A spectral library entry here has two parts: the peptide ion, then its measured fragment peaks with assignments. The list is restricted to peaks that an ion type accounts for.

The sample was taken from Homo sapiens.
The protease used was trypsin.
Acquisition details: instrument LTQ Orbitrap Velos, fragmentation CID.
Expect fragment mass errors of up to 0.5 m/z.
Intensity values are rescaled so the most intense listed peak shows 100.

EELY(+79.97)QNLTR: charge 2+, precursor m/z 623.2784
{276.14, 30} = y2
{354.17, 12} = b3-H2O
{389.25, 23} = y3
{390.22, 7} = y3 isotope
{494.40, 100} = y7++
{503.36, 44} = y4
{504.42, 11} = y4 isotope
{631.36, 51} = y5
{632.40, 19} = y5 isotope
{839.24, 17} = b6-H2O
{874.42, 37} = y6
{875.40, 13} = y6 isotope
{952.36, 32} = b7-H2O
{1053.52, 10} = b8-H2O
P(correct): 99%

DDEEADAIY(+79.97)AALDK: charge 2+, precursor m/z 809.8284
{360.15, 9} = b3
{375.25, 6} = y3
{446.36, 9} = y4
{489.11, 11} = b4
{517.31, 18} = y5
{542.24, 7} = b5-H2O
{560.26, 15} = b5
{657.14, 11} = b6-H2O
{675.20, 12} = b6
{728.33, 8} = b7-H2O
{742.26, 6} = y6-H2O
{746.13, 31} = b7
{747.27, 14} = b7 isotope
{760.37, 100} = y6
{761.36, 32} = y6 isotope
{841.27, 9} = b8-H2O
{859.35, 34} = b8
{860.45, 8} = b8 isotope
{873.48, 36} = y7
{874.45, 24} = y7 isotope
{944.48, 30} = y8
{945.60, 16} = y8 isotope
{1059.62, 43} = y9
{1060.56, 25} = y9 isotope
{1102.38, 10} = b9
{1130.69, 31} = y10
{1131.56, 19} = y10 isotope
{1244.58, 8} = b11
{1259.53, 9} = y11
{1357.61, 7} = b12
P(correct): 99%

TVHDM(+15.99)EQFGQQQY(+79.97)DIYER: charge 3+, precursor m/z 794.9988
{304.26, 14} = y2
{467.31, 100} = y3
{533.89, 19} = y7++
{580.35, 17} = y4
{659.23, 29} = b11++
{690.51, 40} = y10++
{695.40, 28} = y5
{714.57, 28} = b12-H2O++
{723.71, 31} = b12++
{729.48, 14} = b6
{764.20, 42} = y11++
{857.41, 38} = b7
{858.52, 23} = b7 isotope
{938.46, 47} = y6
{939.41, 33} = y6 isotope
{959.23, 23} = b15++
{1004.52, 48} = b8
{1005.50, 17} = b8 isotope
{1061.53, 27} = b9
{1066.51, 49} = y7
{1189.63, 43} = b10
{1190.64, 34} = b10 isotope
{1317.56, 22} = b11
P(correct): 99%

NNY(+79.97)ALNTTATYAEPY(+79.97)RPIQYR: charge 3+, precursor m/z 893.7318
{455.10, 22} = b3-NH3
{472.27, 21} = b3
{526.17, 24} = b4-NH3
{543.29, 35} = b4
{587.06, 79} = y8++
{656.40, 18} = b5
{676.39, 38} = y5
{768.66, 26} = y11++
{819.04, 56} = y12++
{854.65, 62} = y13++
{905.27, 35} = y14++
{955.39, 50} = b8-NH3 or y15++
{1012.70, 97} = y16++
{1069.31, 95} = y17++
{1104.78, 100} = y18++
{1172.58, 31} = y8
{1173.72, 19} = y8 isotope
{1226.24, 31} = y19++
P(correct): 85%
Runners-up: NNY(+79.97)ALNTTATYAEPYRPIQY(+79.97)R (10%); NNY(+79.97)ALNTTATY(+79.97)AEPYRPIQYR (5%)

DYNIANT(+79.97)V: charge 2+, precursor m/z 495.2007
{201.10, 13} = y2-H3PO4
{251.22, 25} = a2
{279.10, 18} = b2
{299.12, 23} = y2
{386.24, 23} = y4-H3PO4
{393.19, 44} = b3
{394.25, 13} = b3 isotope
{396.14, 13} = y3-NH3
{413.16, 23} = y3
{446.29, 100} = prec-H3PO4++
{506.29, 21} = b4
{577.22, 30} = b5
{691.40, 23} = b6
P(correct): 98%